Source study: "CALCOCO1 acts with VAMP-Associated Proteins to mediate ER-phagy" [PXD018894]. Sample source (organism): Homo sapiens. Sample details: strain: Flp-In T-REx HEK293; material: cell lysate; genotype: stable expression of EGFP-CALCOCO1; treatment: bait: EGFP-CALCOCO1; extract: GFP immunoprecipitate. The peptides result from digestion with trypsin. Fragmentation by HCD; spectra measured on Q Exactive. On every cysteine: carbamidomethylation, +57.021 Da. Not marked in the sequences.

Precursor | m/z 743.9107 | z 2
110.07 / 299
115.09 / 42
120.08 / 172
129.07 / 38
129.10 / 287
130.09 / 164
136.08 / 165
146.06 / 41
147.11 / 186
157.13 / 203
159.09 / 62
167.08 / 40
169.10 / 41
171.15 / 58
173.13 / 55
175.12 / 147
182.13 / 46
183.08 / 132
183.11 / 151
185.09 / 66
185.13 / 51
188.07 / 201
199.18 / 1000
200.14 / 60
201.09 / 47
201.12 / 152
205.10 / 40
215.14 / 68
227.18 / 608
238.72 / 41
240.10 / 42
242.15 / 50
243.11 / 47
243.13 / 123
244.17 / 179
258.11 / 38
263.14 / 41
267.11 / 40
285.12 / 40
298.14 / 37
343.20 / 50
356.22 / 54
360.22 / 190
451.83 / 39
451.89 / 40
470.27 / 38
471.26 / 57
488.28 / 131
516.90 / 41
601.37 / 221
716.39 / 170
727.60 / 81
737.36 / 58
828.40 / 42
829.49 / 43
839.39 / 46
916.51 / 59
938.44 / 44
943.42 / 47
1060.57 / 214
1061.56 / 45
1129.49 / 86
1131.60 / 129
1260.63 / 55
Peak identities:
129.07	int AG
129.10	y1-H2O
130.09	y1-NH3
147.11	y1
173.13	int SL-CO
183.08	int EA-H2O
183.11	int SL-H2O
199.18	a2
201.09	int EA
201.12	int SL
215.14	int LE-CO
227.18	b2
240.10	int EAG-H2O
242.15	int IQ
243.11	int QN
243.13	int LE
258.11	int EAG
343.20	y3-NH3
356.22	b3
360.22	y3
470.27	y4-H2O
471.26	y4-NH3
488.28	y4
601.37	y5
716.39	y6
829.49	y7
916.51	y8
1060.57	y10
1131.60	y11
1260.63	y12
Top hit: LLEAGSSLDIQNVK
Match confidence: 99%
Calculated mass: 1485.8039 Da
Precursor mass error: +2.0 ppm
Share of listed intensity explained: 63%
Backbone bonds with an ion: 10 of 13
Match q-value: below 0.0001
Organism: Homo sapiens
Neutral mass: 1485.807 Da
Order taken from the database: G5-S6, N12-V13